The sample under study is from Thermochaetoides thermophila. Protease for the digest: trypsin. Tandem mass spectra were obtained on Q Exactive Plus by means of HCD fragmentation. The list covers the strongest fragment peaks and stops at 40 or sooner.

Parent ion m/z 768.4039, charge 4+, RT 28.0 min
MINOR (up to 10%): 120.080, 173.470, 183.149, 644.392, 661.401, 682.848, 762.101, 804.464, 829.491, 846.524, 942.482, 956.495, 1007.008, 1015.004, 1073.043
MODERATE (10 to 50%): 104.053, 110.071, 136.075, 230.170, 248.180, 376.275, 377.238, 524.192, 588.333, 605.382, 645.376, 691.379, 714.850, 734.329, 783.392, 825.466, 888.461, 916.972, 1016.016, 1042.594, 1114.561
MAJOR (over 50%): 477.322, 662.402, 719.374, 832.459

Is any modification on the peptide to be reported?
Yes - a TMT 6/10/11-plex tag on the N-terminus, carbamidomethylation on C11 and a TMT 6/10/11-plex tag on K23.

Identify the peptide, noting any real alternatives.
[+229.1629]-FPNMIPIPEHC[+57.0215]PLGPTNTYGQTK[+229.1629] (near certain)

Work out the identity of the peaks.
104.053 [Imm-M] | 110.071 [Imm-H] | 120.080 [Imm-F] | 136.075 [Imm-Y] | 230.170 [whole tag] | 376.275 [y1] | 377.238 [b1] | 477.322 [y2] | 524.192 [internal PEHC[+57.0215]] | 588.333 [b3] | 605.382 [y3] | 644.392 [y4-H2O] | 645.376 [y4-NH3] | 662.402 [y4] | 691.379 [a4] | 719.374 [b4] | 734.329 [internal PIPEHC[+57.0215]] | 783.392 [b11++] | 804.464 [a5] | 825.466 [y5] | 832.459 [b5] | 888.461 [b13++] | 916.972 [b14++] | 956.495 [b15-H2O++] | 1007.008 [b16-H2O++] | 1015.004 [y16++] | 1016.016 [b16++] | 1042.594 [b7] | 1073.043 [b17++] | 1114.561 [b18-H2O++]

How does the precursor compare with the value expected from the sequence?
Since the calculated m/z is 768.4028, the error works out to +1.4 ppm.

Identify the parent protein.
UDP-glucose 4-epimerase (CTHT_0037640, G0S804, Chaetomium thermophilum), residues 140 to 162.

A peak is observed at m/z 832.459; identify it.
m/z 832.459 is labelled b5, which refers to the first 5 residues (FPNMI), charge 1+.

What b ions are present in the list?
b1, b3, b4, b5, b7, b11, b13, b14, b16 and b17.